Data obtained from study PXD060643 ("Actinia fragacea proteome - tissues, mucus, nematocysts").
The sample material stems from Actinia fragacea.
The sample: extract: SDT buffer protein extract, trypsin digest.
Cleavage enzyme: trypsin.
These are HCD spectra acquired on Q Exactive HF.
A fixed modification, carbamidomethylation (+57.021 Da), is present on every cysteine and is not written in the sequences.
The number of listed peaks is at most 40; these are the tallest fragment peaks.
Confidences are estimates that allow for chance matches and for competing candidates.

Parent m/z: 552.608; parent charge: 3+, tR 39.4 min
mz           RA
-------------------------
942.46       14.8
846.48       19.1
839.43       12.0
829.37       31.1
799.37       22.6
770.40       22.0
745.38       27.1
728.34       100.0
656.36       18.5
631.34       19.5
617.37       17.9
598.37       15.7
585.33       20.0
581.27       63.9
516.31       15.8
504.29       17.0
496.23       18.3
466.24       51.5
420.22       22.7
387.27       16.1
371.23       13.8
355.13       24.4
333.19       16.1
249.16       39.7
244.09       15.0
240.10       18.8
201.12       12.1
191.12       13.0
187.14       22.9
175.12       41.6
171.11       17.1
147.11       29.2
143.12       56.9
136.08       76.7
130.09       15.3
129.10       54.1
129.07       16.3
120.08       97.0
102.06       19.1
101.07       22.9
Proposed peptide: KLEVDANSAFDQYR
Certainty: 0.99
Could also be: n/a
PTMs: none | Monoisotopic mass: 1654.7951 Da | Explained intensity: 53% | Cleavages seen: 9 of 13 | Protein: F-actin-capping protein subunit beta (LOC116303685, A0A6P8IPY4) | Residues the ladder does not order: K1-E3, V4-D5, Q12-Y13
Annotated peaks: 728.34 y(5); 120.08 immonium F; 136.08 immonium Y; 581.27 y(4); 466.24 y(3); 175.12 y(1); 101.07 immonium Q; 420.22 b(8)-H2O++; 799.37 y(6); 770.40 b(7); 585.33 b(5); 102.06 immonium E; 656.36 b(6); 244.09 int(DQ); 371.23 b(3); 839.43 b(8)-H2O